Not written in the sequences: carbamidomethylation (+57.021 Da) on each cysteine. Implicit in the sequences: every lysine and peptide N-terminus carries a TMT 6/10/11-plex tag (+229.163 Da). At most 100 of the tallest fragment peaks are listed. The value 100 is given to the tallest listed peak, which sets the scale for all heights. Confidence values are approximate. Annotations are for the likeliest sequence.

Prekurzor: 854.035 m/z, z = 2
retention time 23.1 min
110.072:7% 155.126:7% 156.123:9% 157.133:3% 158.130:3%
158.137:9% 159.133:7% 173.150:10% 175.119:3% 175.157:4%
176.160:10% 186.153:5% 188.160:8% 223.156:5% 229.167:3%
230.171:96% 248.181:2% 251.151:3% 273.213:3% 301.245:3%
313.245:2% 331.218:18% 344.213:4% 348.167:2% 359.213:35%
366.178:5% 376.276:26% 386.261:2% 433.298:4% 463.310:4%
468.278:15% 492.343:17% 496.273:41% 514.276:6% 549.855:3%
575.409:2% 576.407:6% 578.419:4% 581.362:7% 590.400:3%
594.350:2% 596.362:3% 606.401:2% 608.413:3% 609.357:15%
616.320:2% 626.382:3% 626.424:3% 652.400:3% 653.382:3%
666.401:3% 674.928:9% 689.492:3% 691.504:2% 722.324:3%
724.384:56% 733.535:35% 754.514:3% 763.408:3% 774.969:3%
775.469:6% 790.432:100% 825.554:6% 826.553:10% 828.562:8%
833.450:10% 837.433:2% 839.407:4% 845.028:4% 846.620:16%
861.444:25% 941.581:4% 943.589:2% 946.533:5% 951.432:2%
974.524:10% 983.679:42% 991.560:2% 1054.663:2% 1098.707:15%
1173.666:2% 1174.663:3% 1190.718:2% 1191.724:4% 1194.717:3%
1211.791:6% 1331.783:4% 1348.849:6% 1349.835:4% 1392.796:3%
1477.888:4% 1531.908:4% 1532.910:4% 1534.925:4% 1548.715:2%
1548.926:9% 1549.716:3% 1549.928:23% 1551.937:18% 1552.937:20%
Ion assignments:
* 376.28 = y1+
* 733.54 = y2+
* 846.62 = y3+
* 983.68 = y4+
* 492.34 = y4++
* 1098.71 = y5+
* 549.86 = y5++
* 1211.79 = y6+
* 606.40 = y6++
* 1348.85 = y7+
* 674.93 = y7++
* 359.21 = b1+
* 496.27 = b2+
* 609.36 = b3+
* 724.38 = b4+
* 861.44 = b5+
* 974.52 = b6+
* 1331.78 = b7+
* 666.40 = b7++
* 331.22 = a1+
* 468.28 = a2+
* 581.36 = a3+
* 833.45 = a5+
* 946.53 = a6+
* 845.03 = parent-H2O++
* 223.16 = internal-HI-CO
* 251.15 = internal-HI
* 366.18 = internal-HID
* 608.41 = internal-HIK
* 110.07 = imm. H
* 230.17 = tag ion
Best hit: EHIDHIKK
Estimated confidence: 99%
Modified residues: only the fixed ones
Monoisotopic mass: 1706.0448 Da
Explained intensity: 56%
Residues the ladder does not order: none

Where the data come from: The sample was sourced from Mus musculus. Protein digestion was performed with trypsin. The measurements were made on Q Exactive HF.